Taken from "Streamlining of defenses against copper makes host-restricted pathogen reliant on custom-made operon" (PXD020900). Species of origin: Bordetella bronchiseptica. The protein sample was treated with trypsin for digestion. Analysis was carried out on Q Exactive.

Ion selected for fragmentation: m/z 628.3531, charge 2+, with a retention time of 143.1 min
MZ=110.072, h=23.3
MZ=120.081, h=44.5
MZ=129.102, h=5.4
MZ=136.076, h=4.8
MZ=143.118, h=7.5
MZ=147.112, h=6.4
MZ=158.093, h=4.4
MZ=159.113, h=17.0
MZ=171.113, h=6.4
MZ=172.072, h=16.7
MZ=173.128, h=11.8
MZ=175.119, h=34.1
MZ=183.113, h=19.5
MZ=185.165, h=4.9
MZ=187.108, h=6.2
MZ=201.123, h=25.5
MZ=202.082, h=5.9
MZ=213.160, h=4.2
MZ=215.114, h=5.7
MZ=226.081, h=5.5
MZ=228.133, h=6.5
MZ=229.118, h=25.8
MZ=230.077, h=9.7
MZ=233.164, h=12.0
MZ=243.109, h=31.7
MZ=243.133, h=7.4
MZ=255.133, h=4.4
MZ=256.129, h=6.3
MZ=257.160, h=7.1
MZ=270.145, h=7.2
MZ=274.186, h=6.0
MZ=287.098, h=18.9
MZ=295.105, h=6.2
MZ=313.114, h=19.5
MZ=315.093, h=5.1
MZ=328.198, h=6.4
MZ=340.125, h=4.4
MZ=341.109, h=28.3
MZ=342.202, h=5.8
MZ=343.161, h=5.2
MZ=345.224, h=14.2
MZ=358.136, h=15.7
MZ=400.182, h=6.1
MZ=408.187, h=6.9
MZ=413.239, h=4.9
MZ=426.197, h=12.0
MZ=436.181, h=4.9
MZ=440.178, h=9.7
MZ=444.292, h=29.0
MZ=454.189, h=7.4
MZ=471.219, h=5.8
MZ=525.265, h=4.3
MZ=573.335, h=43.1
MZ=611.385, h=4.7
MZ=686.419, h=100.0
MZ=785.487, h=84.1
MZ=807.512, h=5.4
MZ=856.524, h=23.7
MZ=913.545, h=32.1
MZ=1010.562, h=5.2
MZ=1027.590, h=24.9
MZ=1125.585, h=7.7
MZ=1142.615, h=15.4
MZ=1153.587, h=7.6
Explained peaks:
y1 +R	175.119
y2 +V	274.186
y3 +A	345.224
y4 +V	444.292
y5 +E	573.335
y6 +I	686.419
y7 +V	785.487
y8 +A	856.524
y9 +G	913.545
y10 +N	1027.590
y11 +D	1142.615
b2 +LD	229.118
b3 +N	343.161
b4 +G	400.182
b5 +A	471.219
y1-NH3	158.093
y2-NH3	257.160
y3-NH3	328.198
y10-NH3	1010.562
y11-NH3	1125.585
b5-NH3	454.189
a2	201.123
AV-CO internal	143.118
AV internal	171.113
NG internal	172.072
VI-CO internal	185.165
DN-CO internal	202.082
VI internal	213.160
GAV internal	228.133
DN internal	230.077
NGA internal	243.109
IE internal	243.133
DNG internal	287.098
VIE internal	342.202
DNGA internal	358.136
AVIE internal	413.239
Proposed sequence: LDNGAVIEVAVR
Posterior probability: 99%
Molecular formula: C54H94N16O18
Calculated mass: 1254.6932 Da
Intensity explained: 69%
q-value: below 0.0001
Source protein: Hydantoinase B/oxoprolinase (L490_2794, A0ABR4RJK1)
Species: Bordetella bronchiseptica
Residues whose order the peaks leave open: none